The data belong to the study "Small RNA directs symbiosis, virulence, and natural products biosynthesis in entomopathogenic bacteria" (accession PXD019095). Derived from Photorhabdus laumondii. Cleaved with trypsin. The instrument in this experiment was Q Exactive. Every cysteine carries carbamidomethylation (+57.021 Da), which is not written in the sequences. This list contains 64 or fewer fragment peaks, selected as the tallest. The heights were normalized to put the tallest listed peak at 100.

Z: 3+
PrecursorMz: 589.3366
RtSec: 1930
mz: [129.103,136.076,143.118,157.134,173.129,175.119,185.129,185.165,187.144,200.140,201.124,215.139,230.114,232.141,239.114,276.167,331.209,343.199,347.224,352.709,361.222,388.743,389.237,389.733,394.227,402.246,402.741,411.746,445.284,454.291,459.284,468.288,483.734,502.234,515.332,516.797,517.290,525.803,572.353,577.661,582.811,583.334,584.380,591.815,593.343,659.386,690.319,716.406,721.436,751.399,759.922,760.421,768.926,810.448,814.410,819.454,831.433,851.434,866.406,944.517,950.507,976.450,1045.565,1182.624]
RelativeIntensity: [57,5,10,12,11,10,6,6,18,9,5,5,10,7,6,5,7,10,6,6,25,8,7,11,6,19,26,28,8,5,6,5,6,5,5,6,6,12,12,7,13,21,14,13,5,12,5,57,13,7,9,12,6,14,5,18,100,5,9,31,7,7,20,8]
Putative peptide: KTQLLHTLN(+0.98)GSGLAVGR
Match confidence: very strong, 99%
Theoretical neutral mass: 1764.9846 Da | Intensity explained: 73% | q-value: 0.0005 | Protein's organism: Photorhabdus laumondii | Stretches of unproven order: Q3-L5
Peak assignments: 157.13 = int(LA-CO); 175.12 = y1; 185.13 = int(LA); 187.14 = int(TL-CO); 215.14 = int(TL); 230.11 = int(TQ); 232.14 = y2; 239.11 = int(HT); 331.21 = y3; 343.20 = int(TQL); 352.71 = b6-NH3^2+; 361.22 = b6^2+; 402.25 = y4; 402.74 = b7-H2O^2+; 411.75 = b7^2+; 459.28 = b8-H2O^2+; 468.29 = b8^2+; 515.33 = y5; 516.80 = b9-H2O^2+; 517.29 = b9-NH3^2+; 525.80 = b9^2+; 572.35 = y6; 582.81 = y12-H2O^2+; 583.33 = precursor-H2O^3+; 584.38 = b5; 591.82 = y12^2+; 659.39 = y7; 716.41 = y8; 721.44 = b6; 759.92 = y15-H2O^2+; 760.42 = y15-NH3^2+; 768.93 = y15^2+; 810.45 = y16-H2O^2+; 814.41 = y9-NH3; 819.45 = y16^2+; 831.43 = y9; 944.52 = y10; 1045.57 = y11; 1182.62 = y12